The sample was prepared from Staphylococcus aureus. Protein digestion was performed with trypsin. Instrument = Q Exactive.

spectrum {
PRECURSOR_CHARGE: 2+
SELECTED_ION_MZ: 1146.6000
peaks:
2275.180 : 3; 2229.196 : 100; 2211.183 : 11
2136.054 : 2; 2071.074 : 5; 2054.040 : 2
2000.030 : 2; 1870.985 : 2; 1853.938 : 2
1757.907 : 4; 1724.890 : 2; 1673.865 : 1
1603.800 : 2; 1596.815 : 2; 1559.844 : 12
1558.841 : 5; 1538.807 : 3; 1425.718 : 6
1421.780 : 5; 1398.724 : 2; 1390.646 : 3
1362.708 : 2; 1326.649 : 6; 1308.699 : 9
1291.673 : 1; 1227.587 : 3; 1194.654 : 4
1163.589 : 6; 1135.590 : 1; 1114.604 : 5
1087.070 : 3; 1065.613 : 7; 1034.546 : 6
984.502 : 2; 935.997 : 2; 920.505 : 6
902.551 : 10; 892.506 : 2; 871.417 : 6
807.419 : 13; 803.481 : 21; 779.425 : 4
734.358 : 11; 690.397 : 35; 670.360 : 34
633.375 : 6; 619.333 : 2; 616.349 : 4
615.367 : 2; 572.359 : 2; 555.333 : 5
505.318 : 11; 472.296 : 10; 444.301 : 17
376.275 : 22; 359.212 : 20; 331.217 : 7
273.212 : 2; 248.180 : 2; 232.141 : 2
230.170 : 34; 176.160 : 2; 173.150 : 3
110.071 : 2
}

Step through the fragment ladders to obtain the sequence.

From precursor m/z 1146.6000 and charge 2+, the neutral mass comes to 2291.185 Da.

The y ladder begins at 19.018 (water plus a proton) and is read from the C-terminus:
y1 376.275: +357.257 = K(+229.16)
y2 505.318: +129.043 = E
y3 633.375: +128.057 = Q
y4 690.397: +57.022 = G
y5 803.481: +113.084 = L/I
y6 902.551: +99.070 = V
y7 1065.613: +163.062 = Y
y8 1194.654: +129.041 = E
y9 1308.699: +114.045 = N
y10 1421.780: +113.081 = L/I
y11 1558.841: +137.061 = H
y12 1673.865: +115.024 = D
The gap from the last y ion to the whole peptide (MH+) is 618.33, which corresponds to an unread stretch

b ladder from the N-terminus, baseline proton = 1.007:
b1 359.212: +358.205 = E with the terminal +229.16
b2 472.296: +113.084 = L/I
b3 619.333: +147.037 = M(+15.99)
b4 734.358: +115.025 = D
b5 871.417: +137.059 = H
b6 984.502: +113.085 = L/I
b8 1227.587: +243.085 = a gap consistent with D + Q, or E + N, or G + W
b9 1390.646: +163.059 = Y

The sequence assigned to this spectrum is [TMT6plex]-EIM[Oxidation]DHLNEYVIGQEK[TMT6plex], and its computed mass is 2291.187 Da. The mass differences alone cannot distinguish L from I.

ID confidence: 99%
Marked peaks: {"110.07": "Imm-H", "230.17": "cleaved tag", "331.22": "a1", "359.21": "b1", "376.28": "y1", "444.30": "a2", "472.30": "b2", "505.32": "y2", "555.33": "b3-CH4SO", "615.37": "y3-H2O", "616.35": "y3-NH3", "619.33": "b3", "633.38": "y3", "670.36": "b4-CH4SO", "690.40": "y4", "734.36": "b4", "803.48": "y5", "807.42": "b5-CH4SO", "871.42": "b5", "902.55": "y6", "920.51": "b6-CH4SO", "984.50": "b6", "1034.55": "b7-CH4SO", "1065.61": "y7", "1114.60": "parent-CH4SO++", "1163.59": "b8-CH4SO", "1194.65": "y8", "1227.59": "b8", "1291.67": "y9-NH3", "1308.70": "y9", "1326.65": "b9-CH4SO", "1390.65": "b9", "1421.78": "y10", "1425.72": "b10-CH4SO", "1538.81": "b11-CH4SO", "1558.84": "y11", "1673.87": "y12"}